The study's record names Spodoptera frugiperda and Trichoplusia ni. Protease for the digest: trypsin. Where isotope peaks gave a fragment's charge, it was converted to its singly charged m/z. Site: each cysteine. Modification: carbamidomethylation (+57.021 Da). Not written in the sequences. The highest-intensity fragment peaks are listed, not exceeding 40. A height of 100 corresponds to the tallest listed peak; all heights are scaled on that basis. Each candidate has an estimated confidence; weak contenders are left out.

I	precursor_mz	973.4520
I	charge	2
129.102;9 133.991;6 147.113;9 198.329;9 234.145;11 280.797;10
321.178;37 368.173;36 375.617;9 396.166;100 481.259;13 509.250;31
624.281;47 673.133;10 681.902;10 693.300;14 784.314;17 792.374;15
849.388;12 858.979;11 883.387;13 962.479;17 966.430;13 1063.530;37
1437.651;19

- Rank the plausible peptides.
  (pyro)-QFHLDCVTLEGDQVSSK (high)

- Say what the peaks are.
  129.102 is y1-H2O, 147.113 is y1, 234.145 is y2, 321.178 is y3, 368.173 is a3, 396.166 is b3, 481.259 is a4, 509.250 is b4, 624.281 is b5, 784.314 is b6, 849.388 is y8, 883.387 is b7, 962.479 is y9, 966.430 is b8-H2O, 1063.530 is y10, 1437.651 is y13

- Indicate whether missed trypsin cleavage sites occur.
  No missed sites.

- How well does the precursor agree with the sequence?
  Computed m/z 973.4516, giving +0.4 ppm error.

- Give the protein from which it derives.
  Structural maintenance of chromosomes protein (LOC118276240, A0A9R0DEU8, Spodoptera frugiperda), residues 646 to 662 (other genes whose proteins hold it: 2).